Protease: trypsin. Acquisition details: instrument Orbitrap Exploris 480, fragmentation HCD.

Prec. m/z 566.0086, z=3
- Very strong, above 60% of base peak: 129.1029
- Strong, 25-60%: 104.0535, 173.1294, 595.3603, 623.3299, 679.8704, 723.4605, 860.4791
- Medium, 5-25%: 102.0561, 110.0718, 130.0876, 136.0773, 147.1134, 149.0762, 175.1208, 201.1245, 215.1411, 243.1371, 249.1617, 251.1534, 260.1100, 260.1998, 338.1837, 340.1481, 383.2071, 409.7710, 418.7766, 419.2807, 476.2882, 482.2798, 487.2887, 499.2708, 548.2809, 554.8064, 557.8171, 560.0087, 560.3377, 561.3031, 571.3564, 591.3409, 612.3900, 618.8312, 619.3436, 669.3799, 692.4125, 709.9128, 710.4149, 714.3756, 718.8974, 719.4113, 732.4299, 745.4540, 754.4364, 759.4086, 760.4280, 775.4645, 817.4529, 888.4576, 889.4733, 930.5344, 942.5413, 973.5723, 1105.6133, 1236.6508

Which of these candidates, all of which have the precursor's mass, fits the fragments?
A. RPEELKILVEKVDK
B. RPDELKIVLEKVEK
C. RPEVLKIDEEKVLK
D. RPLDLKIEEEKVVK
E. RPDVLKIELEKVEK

(C)

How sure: 0.99
Marked peaks: immonium E 102.0561, y1-H2O+ 129.1029, y1-NH3+ 130.0876, y1+ 147.1134, y2+ 260.1998, b3+ 383.2071, b7-H2O++ 409.7710, b7++ 418.7766, b8++ 476.2882, b4+ 482.2798, y8++ 487.2887, prec-H2O+++ 560.0087, prec-NH3+++ 560.3377, b5+ 595.3603, b11++ 669.3799, b12-H2O++ 709.9128, b12-NH3++ 710.4149, b6+ 723.4605, y6+ 745.4540, b13++ 775.4645, y7+ 860.4791, y8+ 973.5723